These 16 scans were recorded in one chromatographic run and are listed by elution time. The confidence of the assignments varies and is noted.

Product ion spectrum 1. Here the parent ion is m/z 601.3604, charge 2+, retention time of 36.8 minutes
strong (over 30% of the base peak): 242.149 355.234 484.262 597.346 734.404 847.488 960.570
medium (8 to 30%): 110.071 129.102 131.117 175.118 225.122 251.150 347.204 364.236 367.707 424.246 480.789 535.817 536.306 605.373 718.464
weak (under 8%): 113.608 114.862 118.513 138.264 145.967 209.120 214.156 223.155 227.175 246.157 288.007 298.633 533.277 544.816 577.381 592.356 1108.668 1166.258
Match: LQILHIHTAR - 0.99
Elemental formula: C54H92N18O13; Precursor mass error: -2.4 ppm; Matched intensity: 89%
Ion assignments:
immonium H: 110.071
y1: 175.118
a2: 214.156
internal LH-CO: 223.155
b2-NH3: 225.122
internal IL: 227.175
b2: 242.149
y2: 246.157
internal LH: 251.150
y3: 347.204
b3: 355.234
internal ILH: 364.236
y6++: 367.707
y7++: 424.246
y8++: 480.789
y4: 484.262
y9-H2O++: 535.817
y9-NH3++: 536.306
y9++: 544.816
a5: 577.381
precursor-H2O++: 592.356
y5: 597.346
b5: 605.373
b6: 718.464
y6: 734.404
y7: 847.488
y8: 960.570

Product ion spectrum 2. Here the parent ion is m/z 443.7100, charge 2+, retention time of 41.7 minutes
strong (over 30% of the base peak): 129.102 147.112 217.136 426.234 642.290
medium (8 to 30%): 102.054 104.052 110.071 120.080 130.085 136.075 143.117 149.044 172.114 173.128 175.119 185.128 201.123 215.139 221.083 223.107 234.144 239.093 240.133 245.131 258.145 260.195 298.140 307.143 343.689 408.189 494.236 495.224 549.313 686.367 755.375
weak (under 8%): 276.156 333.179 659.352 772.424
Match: MLFSTC[Carbamidomethyl]K - 0.99
Elemental formula: C38H63N9O11S2; Precursor mass error: -3.8 ppm; Matched intensity: 50%
Ion assignments:
immonium M: 104.052
immonium F: 120.080
y1-H2O: 129.102
y1-NH3: 130.085
y1: 147.112
a2: 217.136
b2: 245.131
y2: 307.143
y3: 408.189
y4: 495.224
y5: 642.290
y6: 755.375

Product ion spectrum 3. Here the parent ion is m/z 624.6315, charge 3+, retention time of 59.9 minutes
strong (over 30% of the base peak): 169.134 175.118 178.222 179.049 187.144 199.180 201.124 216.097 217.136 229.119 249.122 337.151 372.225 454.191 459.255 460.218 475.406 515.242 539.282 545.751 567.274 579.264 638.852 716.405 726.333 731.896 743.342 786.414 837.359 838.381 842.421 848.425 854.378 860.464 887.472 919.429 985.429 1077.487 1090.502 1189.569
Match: QKFETPGVMQFSSEEK - 0.90
Elemental formula: C82H126N20O28S; Precursor mass error: -2.4 ppm; Matched intensity: 18%
Ion assignments:
y5: 579.264
y6: 726.333
y7-NH3: 837.359
y7: 854.378
b8: 887.472
y8: 985.429

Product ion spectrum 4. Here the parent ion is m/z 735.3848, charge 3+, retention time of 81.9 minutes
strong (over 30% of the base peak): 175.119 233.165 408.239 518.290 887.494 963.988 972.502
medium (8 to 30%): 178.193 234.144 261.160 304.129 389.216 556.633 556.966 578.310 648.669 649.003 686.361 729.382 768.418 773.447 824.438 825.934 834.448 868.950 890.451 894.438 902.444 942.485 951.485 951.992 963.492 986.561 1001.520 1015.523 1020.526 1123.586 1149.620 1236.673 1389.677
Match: FIFEDQIRPQDREELLR - 0.90
Elemental formula: C98H154N28O30; Precursor mass error: -2.7 ppm; Matched intensity: 64%
Ion assignments:
y1: 175.119
a2: 233.165
b2: 261.160
y6++: 408.239
y9++: 578.310
y15+++: 648.669
y15+++ isotope: 649.003
y16+++: 686.361
precursor-H2O+++: 729.382
y12-NH3++: 768.418
y13-NH3++: 825.934
y13++: 834.448
y14-NH3++: 890.451
b14++: 902.444
y15-H2O++: 963.492
y15-NH3++: 963.988
y15++: 972.502
b16++: 1015.523
y16-NH3++: 1020.526
b11: 1389.677

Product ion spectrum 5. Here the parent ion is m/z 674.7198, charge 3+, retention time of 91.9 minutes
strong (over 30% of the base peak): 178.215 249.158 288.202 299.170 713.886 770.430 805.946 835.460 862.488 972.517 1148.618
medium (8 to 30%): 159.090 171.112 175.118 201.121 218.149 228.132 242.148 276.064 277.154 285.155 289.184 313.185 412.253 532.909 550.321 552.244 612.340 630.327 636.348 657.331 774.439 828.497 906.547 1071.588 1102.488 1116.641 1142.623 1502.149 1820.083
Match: AVQLAIGVQAVHYNGVLAAK - 0.99
Elemental formula: C92H152N26O25; Precursor mass error: -2.3 ppm; Matched intensity: 53%
Ion assignments:
b2: 171.112
y2-NH3: 201.121
y2: 218.149
internal VQ: 228.132
internal QL: 242.148
internal GVQ: 285.155
y3: 289.184
b3: 299.170
internal QLA: 313.185
b4: 412.253
y14++: 713.886
y15++: 770.430
y16++: 805.946
y8: 835.460
y17++: 862.488
y9: 972.517
y10: 1071.588
y11: 1142.623

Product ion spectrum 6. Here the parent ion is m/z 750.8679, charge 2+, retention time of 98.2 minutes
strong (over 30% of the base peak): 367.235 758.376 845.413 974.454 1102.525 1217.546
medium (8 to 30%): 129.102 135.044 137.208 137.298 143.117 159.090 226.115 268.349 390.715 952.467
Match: GLIDGAESYVSFSR - 0.90
Elemental formula: C66H101N17O23; Precursor mass error: -2.9 ppm; Matched intensity: 61%
Ion assignments:
a2: 143.117
y6: 758.376
y7: 845.413
y8: 974.454
y10: 1102.525
y11: 1217.546

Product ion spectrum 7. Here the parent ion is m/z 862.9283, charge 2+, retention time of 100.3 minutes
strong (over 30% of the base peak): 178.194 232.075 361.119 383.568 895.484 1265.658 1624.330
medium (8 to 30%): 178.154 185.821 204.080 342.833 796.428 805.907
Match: C[Carbamidomethyl]AEVQEIVSVYASAAK - 0.90
Elemental formula: C74H121N19O26S; Precursor mass error: -1.8 ppm; Matched intensity: 52%
Ion assignments:
a2: 204.080
b2: 232.075
b3: 361.119
y8: 796.428
y9: 895.484
y12: 1265.658

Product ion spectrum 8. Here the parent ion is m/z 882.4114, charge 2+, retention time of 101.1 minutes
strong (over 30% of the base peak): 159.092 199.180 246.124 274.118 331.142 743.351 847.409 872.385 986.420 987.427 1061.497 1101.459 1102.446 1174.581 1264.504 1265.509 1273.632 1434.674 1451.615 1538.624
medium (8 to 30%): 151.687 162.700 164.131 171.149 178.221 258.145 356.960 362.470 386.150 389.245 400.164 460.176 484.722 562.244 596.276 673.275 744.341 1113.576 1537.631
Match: LGC[Carbamidomethyl]C[Carbamidomethyl]VIDVDDDILEK - 0.90
Elemental formula: C73H122N18O28S2; Precursor mass error: -2.0 ppm; Matched intensity: 24%
Ion assignments:
y2-H2O: 258.145
b3: 331.142
y3: 389.245
y7: 847.409
y9: 1061.497
y10: 1174.581
y11: 1273.632

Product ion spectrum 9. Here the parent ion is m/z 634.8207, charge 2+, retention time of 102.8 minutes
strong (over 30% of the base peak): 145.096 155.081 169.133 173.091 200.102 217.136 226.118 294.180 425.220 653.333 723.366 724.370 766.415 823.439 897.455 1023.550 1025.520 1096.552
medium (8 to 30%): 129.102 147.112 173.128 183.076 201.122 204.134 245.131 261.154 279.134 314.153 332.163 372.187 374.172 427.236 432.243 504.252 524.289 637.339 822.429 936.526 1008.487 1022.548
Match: ATAQMLEVMFK - 0.99
Elemental formula: C56H93N13O16S2; Precursor mass error: -2.9 ppm; Matched intensity: 51%
Ion assignments:
y1-H2O: 129.102
a2: 145.096
y1: 147.112
b2-H2O: 155.081
b2: 173.091
internal AQ: 200.102
b3-H2O: 226.118
y2: 294.180
b4: 372.187
internal MLE: 374.172
y3: 425.220
y8-H2O++: 504.252
y4: 524.289
y5: 653.333
y6: 766.415
y7: 897.455
y8-NH3: 1008.487
y8: 1025.520
y9: 1096.552
Apparently also in the isolation window: LMSLVSGFVEGK, 2+, precursor 633.84. Ions: y2 204.134, b2 245.131, b3 332.163, y4 432.243, y7 723.366, y8 822.429, y10 1022.548

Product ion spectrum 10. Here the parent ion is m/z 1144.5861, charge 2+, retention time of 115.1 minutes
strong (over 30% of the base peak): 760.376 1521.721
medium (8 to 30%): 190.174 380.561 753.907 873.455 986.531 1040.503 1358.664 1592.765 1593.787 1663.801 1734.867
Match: VVNQLAAAYEQDLLPGGC[Carbamidomethyl]TLR - 0.90
Elemental formula: C99H162N28O32S; Precursor mass error: -2.4 ppm; Matched intensity: 71%
Ion assignments:
y7: 760.376
y8: 873.455
y9: 986.531
y12: 1358.664
y13: 1521.721
y14: 1592.765
y15: 1663.801

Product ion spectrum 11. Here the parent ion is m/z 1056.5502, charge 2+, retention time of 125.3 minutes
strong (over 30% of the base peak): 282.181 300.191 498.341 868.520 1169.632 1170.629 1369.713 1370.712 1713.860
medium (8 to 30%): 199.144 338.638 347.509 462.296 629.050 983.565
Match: VVTVSQEAEWDQIEPLLR - 0.90
Elemental formula: C94H150N24O31; Precursor mass error: -1.9 ppm; Matched intensity: 85%
Ion assignments:
b2: 199.144
b3-H2O: 282.181
b3: 300.191
y4: 498.341
y7: 868.520
y8: 983.565
y9: 1169.632
y9 isotope: 1170.629
y11: 1369.713
y11 isotope: 1370.712
y14: 1713.860

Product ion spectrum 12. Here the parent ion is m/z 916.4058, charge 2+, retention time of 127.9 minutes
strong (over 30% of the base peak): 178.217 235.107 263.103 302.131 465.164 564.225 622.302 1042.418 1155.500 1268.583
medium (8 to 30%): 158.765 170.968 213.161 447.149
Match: DFSDVILC[Carbamidomethyl]MEATESSK - 0.90
Elemental formula: C76H122N18O30S2; Precursor mass error: -2.5 ppm; Matched intensity: 82%
Ion assignments:
internal VI: 213.161
a2: 235.107
b2: 263.103
internal SDV: 302.131
b4-H2O: 447.149
b4: 465.164
b5: 564.225
y6: 622.302
y9: 1042.418
y10: 1155.500
y11: 1268.583

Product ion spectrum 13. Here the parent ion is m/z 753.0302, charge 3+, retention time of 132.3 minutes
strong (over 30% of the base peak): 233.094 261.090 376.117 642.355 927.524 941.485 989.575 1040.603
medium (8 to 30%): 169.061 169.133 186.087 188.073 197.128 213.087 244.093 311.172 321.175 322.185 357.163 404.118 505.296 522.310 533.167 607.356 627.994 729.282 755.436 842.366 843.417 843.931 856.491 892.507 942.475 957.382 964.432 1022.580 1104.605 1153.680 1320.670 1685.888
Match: MEDPVC[Carbamidomethyl]ENEILATLHAISSK - 0.99
Elemental formula: C95H157N25O34S2; Precursor mass error: -3.5 ppm; Matched intensity: 59%
Ion assignments:
internal PV-CO: 169.133
internal PV: 197.128
internal DP: 213.087
a2: 233.094
internal EN: 244.093
b2: 261.090
y3: 321.175
internal LHA: 322.185
b3: 376.117
y5: 505.296
internal C[Carbamidomethyl]ENE: 533.167
y17+++: 627.994
y6: 642.355
internal PVC[Carbamidomethyl]ENE: 729.282
y7: 755.436
y15++: 843.417
y8: 856.491
y9: 927.524
y17++: 941.485
y10-H2O: 1022.580
y10: 1040.603
y11: 1153.680

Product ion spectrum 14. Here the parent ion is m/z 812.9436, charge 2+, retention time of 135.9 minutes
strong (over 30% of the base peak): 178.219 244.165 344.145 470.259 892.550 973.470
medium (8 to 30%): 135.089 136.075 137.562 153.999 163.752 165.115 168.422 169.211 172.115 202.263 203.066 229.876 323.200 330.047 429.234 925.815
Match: LDDIFEPVLIPEPK - 0.90
Elemental formula: C77H121N15O23; Precursor mass error: -2.0 ppm; Matched intensity: 43%
Ion assignments:
y2: 244.165
b3: 344.145
y4: 470.259
y8: 892.550

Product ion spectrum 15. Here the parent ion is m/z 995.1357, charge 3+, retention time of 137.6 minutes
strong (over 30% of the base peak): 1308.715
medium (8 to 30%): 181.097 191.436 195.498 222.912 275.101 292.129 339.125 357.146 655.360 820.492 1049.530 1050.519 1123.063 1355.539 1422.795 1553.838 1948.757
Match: YQTDC[Carbamidomethyl]APNNGYFMIPLYDKGDFILK - 0.60; else something else - 0.40
Ion assignments:
b2-NH3: 275.101
b2: 292.129
y7: 820.492
y19++: 1123.063
y11: 1308.715

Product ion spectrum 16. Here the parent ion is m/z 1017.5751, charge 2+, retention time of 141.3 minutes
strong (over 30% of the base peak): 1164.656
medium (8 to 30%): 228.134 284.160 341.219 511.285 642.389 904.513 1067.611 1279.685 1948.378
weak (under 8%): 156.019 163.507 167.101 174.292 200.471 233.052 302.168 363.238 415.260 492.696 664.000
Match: STIINLLDPPPEVSALINK - 0.90
Elemental formula: C92H156N22O29; Precursor mass error: -2.6 ppm; Matched intensity: 71%
Ion assignments:
internal IN: 228.134
b3-H2O: 284.160
b3: 302.168
internal IIN: 341.219
b4: 415.260
b5-H2O: 511.285
b6: 642.389
y10: 1067.611
y11: 1164.656
y12: 1279.685

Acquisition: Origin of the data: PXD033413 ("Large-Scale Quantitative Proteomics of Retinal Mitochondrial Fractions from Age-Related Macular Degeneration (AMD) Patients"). The sample was taken from Homo sapiens. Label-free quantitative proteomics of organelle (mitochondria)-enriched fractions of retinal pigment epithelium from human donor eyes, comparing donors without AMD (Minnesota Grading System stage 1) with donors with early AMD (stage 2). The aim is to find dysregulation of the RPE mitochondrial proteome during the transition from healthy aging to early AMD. Recorded for this sample: material: retinal pigment epithelium, organelle-enriched fraction; clinical group: no AMD (Minnesota Grading System stage 1). Enzymatic digestion was performed using trypsin. Acquisition instrument: Orbitrap Fusion Lumos.